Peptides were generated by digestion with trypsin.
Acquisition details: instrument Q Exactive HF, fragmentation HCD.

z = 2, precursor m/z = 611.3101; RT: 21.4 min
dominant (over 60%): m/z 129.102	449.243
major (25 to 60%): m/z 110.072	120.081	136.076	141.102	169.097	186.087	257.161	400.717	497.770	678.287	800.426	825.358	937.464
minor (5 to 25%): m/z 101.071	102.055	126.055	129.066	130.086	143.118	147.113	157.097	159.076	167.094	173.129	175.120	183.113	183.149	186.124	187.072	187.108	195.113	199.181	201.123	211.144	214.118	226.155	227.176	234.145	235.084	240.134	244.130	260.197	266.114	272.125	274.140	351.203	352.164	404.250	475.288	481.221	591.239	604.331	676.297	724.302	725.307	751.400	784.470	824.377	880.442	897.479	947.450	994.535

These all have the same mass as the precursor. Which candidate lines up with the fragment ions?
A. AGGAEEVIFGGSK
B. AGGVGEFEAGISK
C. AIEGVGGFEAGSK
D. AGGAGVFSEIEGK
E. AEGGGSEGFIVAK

AGGVGEFEAGISK, listed as B. Matched b and y ions stand at 4 for A, 10 for B, 2 for C, 3 for D and 1 for E.

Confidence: very high
Marked peaks: y(1)-H2O at 129.102, F immonium at 120.081, y(9) at 937.464, b(3) at 186.087, y(1) at 147.113, y(2) at 234.145, y(7) at 751.400, y(5) at 475.288, y(4) at 404.250, b(2) at 129.066, y(1)-NH3 at 130.086, E immonium at 102.055, y(6) at 604.331, a(2) at 101.071, y(8) at 880.442, internal GGV at 214.118